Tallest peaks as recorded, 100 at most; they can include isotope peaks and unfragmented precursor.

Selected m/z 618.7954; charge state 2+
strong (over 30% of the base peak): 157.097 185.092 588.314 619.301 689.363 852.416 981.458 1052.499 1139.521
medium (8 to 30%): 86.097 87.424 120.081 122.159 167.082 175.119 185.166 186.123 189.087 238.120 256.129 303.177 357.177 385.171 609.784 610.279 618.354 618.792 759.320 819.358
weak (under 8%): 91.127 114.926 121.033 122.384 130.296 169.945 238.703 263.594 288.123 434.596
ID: PSAEYTGVEQR 99%
Formula: C52H81N15O20
Theoretical neutral mass: 1235.5782 Da
Share of listed intensity explained: 72%
Bond coverage: 8 of 10
Order taken from the database: G7-E9
Assigned peaks: 157.097 a2+; 167.082 b2-H2O+; 175.119 y1+; 185.092 b2+; 238.120 b3-H2O+; 256.129 b3+; 303.177 y2+; 357.177 a4+; 385.171 b4+; 588.314 y5+; 609.784 parent-H2O++; 610.279 parent-NH3++; 618.792 parent++; 689.363 y6+; 852.416 y7+; 981.458 y8+; 1052.499 y9+; 1139.521 y10+

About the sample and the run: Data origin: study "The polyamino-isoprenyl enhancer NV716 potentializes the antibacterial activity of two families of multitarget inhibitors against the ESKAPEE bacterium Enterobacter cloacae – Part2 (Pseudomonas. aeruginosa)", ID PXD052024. The sample was taken from Pseudomonas aeruginosa BWHPSA046. Experimental condition: strain: PAO1; material: total cell lysate; extract: streptavidin enrichment of desthiobiotin-clicked proteins. Cleaved with trypsin. The measurements were made on Q Exactive Plus. The peak lists were processed by MaxQuant, which moves fragments of known charge to their 1+ m/z.